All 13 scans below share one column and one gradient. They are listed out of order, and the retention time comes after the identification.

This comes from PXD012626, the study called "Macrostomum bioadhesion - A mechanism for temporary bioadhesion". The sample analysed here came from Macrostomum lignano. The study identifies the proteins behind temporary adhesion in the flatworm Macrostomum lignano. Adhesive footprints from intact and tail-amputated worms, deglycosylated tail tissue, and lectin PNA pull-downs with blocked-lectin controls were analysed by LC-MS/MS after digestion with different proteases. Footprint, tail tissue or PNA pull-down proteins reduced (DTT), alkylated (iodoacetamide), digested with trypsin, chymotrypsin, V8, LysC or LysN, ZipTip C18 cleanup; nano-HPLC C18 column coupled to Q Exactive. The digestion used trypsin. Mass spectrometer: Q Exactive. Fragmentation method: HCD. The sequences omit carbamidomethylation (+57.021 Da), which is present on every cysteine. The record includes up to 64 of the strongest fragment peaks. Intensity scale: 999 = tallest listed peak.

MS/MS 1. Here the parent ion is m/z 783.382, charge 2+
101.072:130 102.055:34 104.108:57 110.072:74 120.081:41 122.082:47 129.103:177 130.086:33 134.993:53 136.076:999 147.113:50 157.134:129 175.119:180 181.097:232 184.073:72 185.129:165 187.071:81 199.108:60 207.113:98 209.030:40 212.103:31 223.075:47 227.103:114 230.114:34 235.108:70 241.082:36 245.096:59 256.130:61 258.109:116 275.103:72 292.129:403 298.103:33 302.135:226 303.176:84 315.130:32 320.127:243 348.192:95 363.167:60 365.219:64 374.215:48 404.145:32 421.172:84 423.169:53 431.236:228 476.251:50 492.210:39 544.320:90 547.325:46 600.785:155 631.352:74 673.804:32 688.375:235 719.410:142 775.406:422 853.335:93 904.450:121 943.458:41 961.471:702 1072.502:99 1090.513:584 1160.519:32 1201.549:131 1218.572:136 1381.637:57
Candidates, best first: {"LAYQEGESGSLGAQR": "high"}
Fragment annotation: immonium Q 101.072; immonium E 102.055; immonium Y 136.076; a2 157.134; y1 175.119; b2 185.129; int. EG 187.071; int. AY-CO 207.113; int. QE-CO 230.114; int. AY 235.108; int. QE 258.109; int. YQ 292.129; y2 303.176; int. QEG 315.130; b3 348.192; int. AYQ 363.167; y3 374.215; int. YQE 421.172; y4 431.236; b4 476.251; int. AYQE 492.210; y5 544.320; y12-H2O^2+ 600.785; y6 631.352; y7 688.375; y8 775.406; y9 904.450; y10-H2O 943.458; y10 961.471; y11-H2O 1072.502; y11 1090.513; y12-NH3 1201.549; y12 1218.572; y13 1381.637
Elution time: 28.4 minutes

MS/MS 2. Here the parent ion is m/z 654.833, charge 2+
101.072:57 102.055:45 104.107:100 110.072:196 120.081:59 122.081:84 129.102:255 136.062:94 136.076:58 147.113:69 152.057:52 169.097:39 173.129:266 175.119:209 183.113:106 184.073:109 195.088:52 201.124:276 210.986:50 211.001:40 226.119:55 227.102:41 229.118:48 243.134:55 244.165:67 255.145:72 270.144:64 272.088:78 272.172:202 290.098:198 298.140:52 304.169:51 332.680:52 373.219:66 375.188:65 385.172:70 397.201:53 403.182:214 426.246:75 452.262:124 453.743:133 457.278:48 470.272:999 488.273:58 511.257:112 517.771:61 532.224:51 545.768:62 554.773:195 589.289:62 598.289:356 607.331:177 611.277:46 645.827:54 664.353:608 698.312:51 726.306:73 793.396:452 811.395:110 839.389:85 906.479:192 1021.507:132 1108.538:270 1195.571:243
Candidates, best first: {"ISSDLEGHPTPR": "high"}
Fragment annotation: immonium E 102.055; immonium H 110.072; a2 173.129; y1 175.119; b2-H2O 183.113; int. GH 195.088; b2 201.124; int. DL 229.118; int. LE 243.134; y2-NH3 255.145; b3-H2O 270.144; int. SSD-H2O 272.088; y2 272.172; int. SSD 290.098; y6^2+ 332.680; y3 373.219; a4 375.188; b4-H2O 385.172; y7^2+ 397.201; b4 403.182; y4-H2O 452.262; y8^2+ 453.743; y4 470.272; y9^2+ 511.257; y10-H2O^2+ 545.768; y10^2+ 554.773; y11-H2O^2+ 589.289; y11^2+ 598.289; y5 607.331; precursor-H2O^2+ 645.827; y6 664.353; y7 793.396; a8 811.395; b8 839.389; y8 906.479; y9 1021.507; y10 1108.538; y11 1195.571
Elution time: 22.9 minutes

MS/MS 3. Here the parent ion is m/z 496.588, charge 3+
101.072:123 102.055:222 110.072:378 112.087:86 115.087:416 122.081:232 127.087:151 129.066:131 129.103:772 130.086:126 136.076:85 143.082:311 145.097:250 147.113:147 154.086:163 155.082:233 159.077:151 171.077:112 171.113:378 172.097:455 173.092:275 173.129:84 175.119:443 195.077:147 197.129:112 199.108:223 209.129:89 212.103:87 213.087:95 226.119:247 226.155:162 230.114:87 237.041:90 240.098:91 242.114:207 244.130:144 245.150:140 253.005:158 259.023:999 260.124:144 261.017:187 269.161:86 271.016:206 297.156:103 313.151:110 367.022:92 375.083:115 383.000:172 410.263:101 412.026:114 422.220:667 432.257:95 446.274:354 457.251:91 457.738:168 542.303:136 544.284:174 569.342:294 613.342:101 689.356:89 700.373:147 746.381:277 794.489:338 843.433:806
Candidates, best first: {"AATATSAAPGAADREK": "high"}
Fragment annotation: immonium E 102.055; immonium R-NH3 112.087; a2 115.087; y1-H2O 129.103; y1-NH3 130.086; b2 143.082; y1 147.113; int. SAA-H2O 212.103; b3-H2O 226.119; int. SAA 230.114; int. ATS-H2O 242.114; b3 244.130; int. ATS 260.124; b4-H2O 297.156; y8^2+ 422.220; y3 432.257; y9^2+ 457.738; y6 689.356; y7 746.381; y8 843.433
Elution time: 16.3 minutes

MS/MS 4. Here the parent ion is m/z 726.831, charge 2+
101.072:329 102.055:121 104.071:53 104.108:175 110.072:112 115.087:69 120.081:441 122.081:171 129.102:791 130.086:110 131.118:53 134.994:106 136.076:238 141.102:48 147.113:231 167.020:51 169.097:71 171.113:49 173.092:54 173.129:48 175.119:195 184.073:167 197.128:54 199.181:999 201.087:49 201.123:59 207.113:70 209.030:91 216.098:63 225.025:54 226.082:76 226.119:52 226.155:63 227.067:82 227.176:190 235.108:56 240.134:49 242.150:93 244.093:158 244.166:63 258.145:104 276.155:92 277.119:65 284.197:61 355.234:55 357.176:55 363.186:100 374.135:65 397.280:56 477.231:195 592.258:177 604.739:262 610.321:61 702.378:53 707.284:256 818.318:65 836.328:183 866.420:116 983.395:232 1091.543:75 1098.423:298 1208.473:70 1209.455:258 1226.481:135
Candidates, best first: {"LIQDFEDDNSEK": "high"}
Fragment annotation: immonium Q 101.072; immonium E 102.055; immonium F 120.081; y1-H2O 129.102; y1-NH3 130.086; y1 147.113; a2 199.181; int. QD-CO 216.098; b2 227.176; int. IQ 242.150; int. QD 244.093; y2-H2O 258.145; y2 276.155; int. FE 277.119; b3 355.234; int. IQD 357.176; y3 363.186; y4 477.231; y5 592.258; y10-H2O^2+ 604.739; y6 707.284; y7-H2O 818.318; y7 836.328; y8 983.395; y9 1098.423; y10-H2O 1208.473; y10-NH3 1209.455; y10 1226.481
Elution time: 32.1 minutes

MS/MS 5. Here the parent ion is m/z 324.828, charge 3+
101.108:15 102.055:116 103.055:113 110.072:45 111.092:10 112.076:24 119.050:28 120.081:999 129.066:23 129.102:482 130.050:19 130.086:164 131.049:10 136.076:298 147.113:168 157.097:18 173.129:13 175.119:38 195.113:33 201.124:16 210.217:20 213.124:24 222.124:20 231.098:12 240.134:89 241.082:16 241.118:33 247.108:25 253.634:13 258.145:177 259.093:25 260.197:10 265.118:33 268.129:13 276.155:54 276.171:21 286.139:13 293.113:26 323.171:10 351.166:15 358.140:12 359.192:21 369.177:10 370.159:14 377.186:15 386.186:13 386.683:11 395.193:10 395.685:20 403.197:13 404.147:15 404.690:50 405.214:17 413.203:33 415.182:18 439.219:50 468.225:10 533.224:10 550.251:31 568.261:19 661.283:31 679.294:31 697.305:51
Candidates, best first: {"FKEEYEK": "high"}
Fragment annotation: immonium K 101.108; immonium E 102.055; immonium F 120.081; y1-H2O 129.102; y1-NH3 130.086; immonium Y 136.076; y1 147.113; int. EE-CO 231.098; int. EE-H2O 241.082; y2-H2O 258.145; int. EE 259.093; int. EY-CO 265.118; y2 276.155; b2 276.171; int. EY 293.113; y6-NH3^2+ 404.690; b3 405.214; y6^2+ 413.203; y3 439.219; y4-H2O 550.251; y4 568.261; y5-H2O 679.294; y5 697.305
Elution time: 18.7 minutes

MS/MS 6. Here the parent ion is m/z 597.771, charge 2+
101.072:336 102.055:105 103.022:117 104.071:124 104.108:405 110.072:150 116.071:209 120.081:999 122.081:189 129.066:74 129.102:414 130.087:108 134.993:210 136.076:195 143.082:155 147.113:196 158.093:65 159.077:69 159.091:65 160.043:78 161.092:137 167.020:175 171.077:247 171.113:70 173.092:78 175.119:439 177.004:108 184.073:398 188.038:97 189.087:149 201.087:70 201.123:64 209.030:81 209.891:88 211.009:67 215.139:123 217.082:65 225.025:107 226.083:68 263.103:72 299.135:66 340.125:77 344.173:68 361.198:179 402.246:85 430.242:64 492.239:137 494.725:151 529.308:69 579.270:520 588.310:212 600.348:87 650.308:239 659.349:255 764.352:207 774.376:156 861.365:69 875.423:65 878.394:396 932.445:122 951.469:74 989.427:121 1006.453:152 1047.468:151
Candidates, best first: {"STQNNASMWR": "high"}
Fragment annotation: immonium Q 101.072; y1-NH3 158.093; immonium W 159.091; a2 161.092; b2-H2O 171.077; y1 175.119; b2 189.087; b3-H2O 299.135; y2-NH3 344.173; y2 361.198; y3 492.239; y8-H2O^2+ 494.725; y4 579.270; y5 650.308; y6 764.352; y7-NH3 861.365; y7 878.394; y8-NH3 989.427; y8 1006.453
Elution time: 27.9 minutes

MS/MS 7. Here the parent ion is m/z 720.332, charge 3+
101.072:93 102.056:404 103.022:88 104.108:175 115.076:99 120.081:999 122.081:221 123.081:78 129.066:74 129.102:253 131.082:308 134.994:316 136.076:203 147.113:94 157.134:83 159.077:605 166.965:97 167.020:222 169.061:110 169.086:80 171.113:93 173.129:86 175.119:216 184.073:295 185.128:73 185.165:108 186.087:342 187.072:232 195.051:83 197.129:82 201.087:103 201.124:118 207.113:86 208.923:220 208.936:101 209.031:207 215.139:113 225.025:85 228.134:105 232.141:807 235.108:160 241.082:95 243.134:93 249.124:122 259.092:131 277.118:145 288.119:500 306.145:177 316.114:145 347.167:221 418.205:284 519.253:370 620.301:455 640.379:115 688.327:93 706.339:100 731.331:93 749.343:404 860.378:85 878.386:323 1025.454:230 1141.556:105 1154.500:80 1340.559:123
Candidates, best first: {"SAEISFALGEEFEETTADGR": "high"}
Fragment annotation: immonium E 102.056; immonium F 120.081; a2 131.082; int. AL-CO 157.134; b2 159.077; int. GE-H2O 169.061; int. LG 171.113; int. IS-CO 173.129; y1 175.119; int. AL 185.128; int. GE 187.072; int. AE 201.087; int. IS 201.124; int. SF-CO 207.113; int. EI-CO 215.139; y2 232.141; int. SF 235.108; int. EE-H2O 241.082; int. EI 243.134; int. EF-CO 249.124; int. EE 259.092; int. EF 277.118; b3 288.119; int. SFA 306.145; int. GEE 316.114; y3 347.167; y4 418.205; y5 519.253; y6 620.301; b7-H2O 688.327; b7 706.339; y7-H2O 731.331; y7 749.343; y8-H2O 860.378; y8 878.386; y9 1025.454; y10 1154.500; y12 1340.559
Elution time: 54.4 minutes

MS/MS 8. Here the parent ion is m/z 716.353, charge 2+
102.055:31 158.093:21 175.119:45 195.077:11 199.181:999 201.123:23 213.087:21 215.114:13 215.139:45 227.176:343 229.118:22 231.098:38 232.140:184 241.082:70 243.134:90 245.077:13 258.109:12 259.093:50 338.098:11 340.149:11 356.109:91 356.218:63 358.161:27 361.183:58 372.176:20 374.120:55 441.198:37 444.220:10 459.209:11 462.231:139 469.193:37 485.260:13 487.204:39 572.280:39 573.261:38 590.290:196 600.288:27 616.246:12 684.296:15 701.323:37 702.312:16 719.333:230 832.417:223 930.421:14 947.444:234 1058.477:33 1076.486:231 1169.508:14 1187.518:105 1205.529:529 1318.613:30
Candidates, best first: {"LIEEDLEQTEGR": "high"}
Fragment annotation: immonium E 102.055; y1-NH3 158.093; y1 175.119; a2 199.181; int. DL-CO 201.123; int. TE-H2O 213.087; y2-NH3 215.114; int. IE-CO 215.139; b2 227.176; int. DL 229.118; int. TE 231.098; y2 232.140; int. EE-H2O 241.082; int. IE 243.134; int. ED 245.077; int. EQ 258.109; int. EE 259.093; int. EDL-H2O 340.149; int. EED-H2O 356.109; b3 356.218; int. EDL 358.161; y3 361.183; int. IEE 372.176; int. EED 374.120; y4-H2O 444.220; y4 462.231; b4 485.260; int. IEED 487.204; y5-H2O 572.280; y5-NH3 573.261; y5 590.290; b5 600.288; y6-H2O 701.323; y6-NH3 702.312; y6 719.333; y7 832.417; y8-NH3 930.421; y8 947.444; y9-H2O 1058.477; y9 1076.486; y10-H2O 1187.518; y10 1205.529; y11 1318.613
Elution time: 33.4 minutes

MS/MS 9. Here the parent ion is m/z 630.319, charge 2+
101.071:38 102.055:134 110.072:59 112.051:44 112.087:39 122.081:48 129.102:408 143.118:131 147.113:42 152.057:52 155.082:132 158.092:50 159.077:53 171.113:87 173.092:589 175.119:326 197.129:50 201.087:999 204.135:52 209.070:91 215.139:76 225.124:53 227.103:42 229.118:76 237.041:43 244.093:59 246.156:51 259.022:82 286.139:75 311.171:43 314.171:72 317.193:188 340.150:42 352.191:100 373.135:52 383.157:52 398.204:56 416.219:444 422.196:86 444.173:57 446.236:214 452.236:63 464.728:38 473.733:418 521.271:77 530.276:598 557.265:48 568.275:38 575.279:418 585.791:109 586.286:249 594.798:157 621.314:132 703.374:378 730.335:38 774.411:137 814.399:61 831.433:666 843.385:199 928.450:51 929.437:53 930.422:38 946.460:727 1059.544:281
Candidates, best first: {"AEIDGAKEEAAR": "high"}
Fragment annotation: immonium E 102.055; immonium R-NH3 112.087; y1-NH3 158.092; a2 173.092; y1 175.119; b2 201.087; int. ID 229.118; int. DGA 244.093; y2 246.156; int. IDG 286.139; b3 314.171; y3 317.193; y6^2+ 352.191; y8^2+ 416.219; y4 446.236; y9-H2O^2+ 464.728; y9^2+ 473.733; y10-H2O^2+ 521.271; y10^2+ 530.276; y5 575.279; y11-H2O^2+ 585.791; y11-NH3^2+ 586.286; y11^2+ 594.798; precursor-H2O^2+ 621.314; y6 703.374; y7 774.411; b8 814.399; y8 831.433; y9-H2O 928.450; y9-NH3 929.437; y9 946.460; y10 1059.544
Elution time: 18.6 minutes

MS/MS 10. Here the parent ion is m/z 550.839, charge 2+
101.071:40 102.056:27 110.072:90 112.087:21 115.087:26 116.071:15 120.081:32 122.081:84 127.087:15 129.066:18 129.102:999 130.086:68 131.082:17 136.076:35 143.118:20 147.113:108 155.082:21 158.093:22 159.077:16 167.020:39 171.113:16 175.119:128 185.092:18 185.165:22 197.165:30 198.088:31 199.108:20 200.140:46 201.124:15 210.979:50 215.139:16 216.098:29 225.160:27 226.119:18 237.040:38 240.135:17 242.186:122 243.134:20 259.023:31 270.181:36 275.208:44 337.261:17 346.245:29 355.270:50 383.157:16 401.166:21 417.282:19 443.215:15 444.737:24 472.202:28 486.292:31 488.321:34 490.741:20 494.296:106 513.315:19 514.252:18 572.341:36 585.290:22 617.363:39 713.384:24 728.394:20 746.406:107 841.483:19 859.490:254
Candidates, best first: {"LKIEEAAAKK": "high"}
Fragment annotation: immonium E 102.056; y1-H2O 129.102; y1-NH3 130.086; y1 147.113; b2-NH3 225.160; b2 242.186; y2 275.208; b3-H2O 337.261; y3 346.245; b3 355.270; int. EEAA 401.166; y4 417.282; int. IEEA 443.215; y5 488.321; y9^2+ 494.296; y6 617.363; y7-H2O 728.394; y7 746.406; y8-H2O 841.483; y8 859.490
Elution time: 19.0 minutes

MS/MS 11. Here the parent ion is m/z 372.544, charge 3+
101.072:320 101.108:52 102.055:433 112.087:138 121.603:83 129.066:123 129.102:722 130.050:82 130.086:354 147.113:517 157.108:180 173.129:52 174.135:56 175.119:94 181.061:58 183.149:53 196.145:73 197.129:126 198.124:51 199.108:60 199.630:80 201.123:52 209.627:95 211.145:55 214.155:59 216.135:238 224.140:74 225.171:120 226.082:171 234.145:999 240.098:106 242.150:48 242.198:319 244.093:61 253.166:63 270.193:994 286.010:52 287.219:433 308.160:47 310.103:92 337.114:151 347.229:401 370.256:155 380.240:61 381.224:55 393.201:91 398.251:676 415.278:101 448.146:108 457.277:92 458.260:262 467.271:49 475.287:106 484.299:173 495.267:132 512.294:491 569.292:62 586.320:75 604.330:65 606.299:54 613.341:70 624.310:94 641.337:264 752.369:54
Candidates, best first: {"RLQNEQLSK": "high"}
Fragment annotation: immonium Q 101.072; immonium K 101.108; immonium E 102.055; immonium R-NH3 112.087; y1-H2O 129.102; y1-NH3 130.086; y1 147.113; int. LS-CO 173.129; b3^2+ 199.630; int. LS 201.123; int. LQ-CO 214.155; y2-H2O 216.135; int. NE-H2O 226.082; y2 234.145; int. LQ 242.150; a2 242.198; int. NE 244.093; b2-NH3 253.166; b2 270.193; y3 347.229; a3 370.256; b3-H2O 380.240; b3-NH3 381.224; b3 398.251; y4-H2O 457.277; y4-NH3 458.260; y4 475.287; a4 484.299; b4-NH3 495.267; b4 512.294; y5-H2O 586.320; y5 604.330; a5 613.341; b5-NH3 624.310; b5 641.337; b6-NH3 752.369
Elution time: 17.3 minutes

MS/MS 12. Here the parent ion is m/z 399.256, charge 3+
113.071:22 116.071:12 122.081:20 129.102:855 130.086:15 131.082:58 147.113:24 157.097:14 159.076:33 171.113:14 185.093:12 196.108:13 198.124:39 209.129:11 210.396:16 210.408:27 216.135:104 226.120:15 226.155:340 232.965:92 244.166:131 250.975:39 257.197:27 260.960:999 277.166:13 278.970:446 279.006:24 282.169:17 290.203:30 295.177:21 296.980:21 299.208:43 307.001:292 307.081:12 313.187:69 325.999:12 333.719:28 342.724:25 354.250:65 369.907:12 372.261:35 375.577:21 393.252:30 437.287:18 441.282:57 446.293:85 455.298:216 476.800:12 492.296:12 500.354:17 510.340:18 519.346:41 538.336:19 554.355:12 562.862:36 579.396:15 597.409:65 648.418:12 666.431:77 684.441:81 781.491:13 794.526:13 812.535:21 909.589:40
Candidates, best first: {"ASKPKSPKKPK": "high"}
Fragment annotation: y1-H2O 129.102; y1-NH3 130.086; a2 131.082; y1 147.113; b2 159.076; y2-H2O 226.155; y2 244.166; int. SKP-H2O 295.177; y5^2+ 299.208; int. SKP 313.187; y6-H2O^2+ 333.719; y6^2+ 342.724; y3-H2O 354.250; y3 372.261; y10^3+ 375.577; precursor-H2O^3+ 393.252; int. SKPK 441.282; y8-H2O^2+ 446.293; y8^2+ 455.298; b9^2+ 476.800; y4 500.354; y9-H2O^2+ 510.340; y9^2+ 519.346; int. PKSPK 538.336; y10^2+ 562.862; y5 597.409; y6-H2O 666.431; y6 684.441; y7-H2O 794.526; y7 812.535; y8 909.589
Elution time: 11.7 minutes

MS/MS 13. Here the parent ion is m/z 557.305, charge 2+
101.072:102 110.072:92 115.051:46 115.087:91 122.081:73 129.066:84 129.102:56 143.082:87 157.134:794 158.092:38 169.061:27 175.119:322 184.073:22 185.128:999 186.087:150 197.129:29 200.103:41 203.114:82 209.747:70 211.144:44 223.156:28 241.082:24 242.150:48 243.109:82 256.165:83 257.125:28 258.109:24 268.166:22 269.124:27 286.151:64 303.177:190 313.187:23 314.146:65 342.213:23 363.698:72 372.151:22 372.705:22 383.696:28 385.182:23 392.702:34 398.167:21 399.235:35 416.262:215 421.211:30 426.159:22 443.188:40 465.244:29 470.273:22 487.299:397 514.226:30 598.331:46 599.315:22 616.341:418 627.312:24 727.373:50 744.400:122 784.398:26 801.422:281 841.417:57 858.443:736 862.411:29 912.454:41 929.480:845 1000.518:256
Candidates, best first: {"LAAGGQEALQR": "high"}
Fragment annotation: immonium Q 101.072; int. GG 115.051; int. AA-CO 115.087; int. AG 129.066; int. AA 143.082; a2 157.134; y1-NH3 158.092; y1 175.119; b2 185.128; int. GQ 186.087; int. AAG 200.103; int. LQ 242.150; int. GGQ 243.109; b3 256.165; int. AAGG 257.125; int. QE 258.109; y2-NH3 286.151; y2 303.177; b4 313.187; int. AGGQ 314.146; y6-H2O^2+ 363.698; int. GGQE 372.151; y6^2+ 372.705; y7-NH3^2+ 392.702; y3-NH3 399.235; y3 416.262; y8-NH3^2+ 421.211; y9^2+ 465.244; y4-NH3 470.273; y4 487.299; y5-H2O 598.331; y5-NH3 599.315; y5 616.341; b7 627.312; y6-NH3 727.373; y6 744.400; y7-NH3 784.398; y7 801.422; y8-NH3 841.417; y8 858.443; y9-NH3 912.454; y9 929.480; y10 1000.518
Elution time: 23.5 minutes